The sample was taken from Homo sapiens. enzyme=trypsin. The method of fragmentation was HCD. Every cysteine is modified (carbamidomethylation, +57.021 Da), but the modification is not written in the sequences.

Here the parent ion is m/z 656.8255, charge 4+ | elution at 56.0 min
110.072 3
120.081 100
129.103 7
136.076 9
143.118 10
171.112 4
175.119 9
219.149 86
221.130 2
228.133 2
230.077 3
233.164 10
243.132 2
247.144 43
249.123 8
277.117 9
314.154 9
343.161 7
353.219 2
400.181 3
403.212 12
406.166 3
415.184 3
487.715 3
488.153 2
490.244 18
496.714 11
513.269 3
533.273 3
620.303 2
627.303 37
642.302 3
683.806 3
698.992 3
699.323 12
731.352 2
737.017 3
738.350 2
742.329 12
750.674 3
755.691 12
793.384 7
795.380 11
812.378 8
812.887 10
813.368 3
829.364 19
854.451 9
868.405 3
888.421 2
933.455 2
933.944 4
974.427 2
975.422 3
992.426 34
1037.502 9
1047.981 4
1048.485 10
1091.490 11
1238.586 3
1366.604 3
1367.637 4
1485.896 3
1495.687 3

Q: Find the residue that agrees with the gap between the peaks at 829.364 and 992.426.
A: The distance between the peaks is 163.062, which fits the residue mass of tyrosine (Y), 163.063.

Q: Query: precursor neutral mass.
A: Mass (neutral) 2623.273 Da, computed as (m/z − 1.00728) × 4.

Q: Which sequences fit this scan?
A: VFIGINDLEKEGAFVYSDHSPMR (99%)

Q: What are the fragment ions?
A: 175.119 y1; 403.212 y3; 490.244 y4; 627.303 y5; 314.154 y5^2; 742.329 y6; 829.364 y7; 415.184 y7^2; 992.426 y8; 496.714 y8^2; 1091.490 y9; 1366.604 y12; 683.806 y12^2; 812.378 y14^2; 933.455 y16^2; 1047.981 y18^2; 698.992 y18^3; 755.691 y20^3; 793.384 y21^3; 247.144 b2; 974.427 y8-H2O; 487.715 y8-H2O^2; 219.149 a2; 143.118 internal-IG-CO; 171.112 internal-IG; 228.133 internal-IN; 230.077 internal-ND; 243.132 internal-LE; 343.161 internal-IND; 400.181 internal-GIND; 110.072 Imm-H; 120.081 Imm-F; 136.076 Imm-Y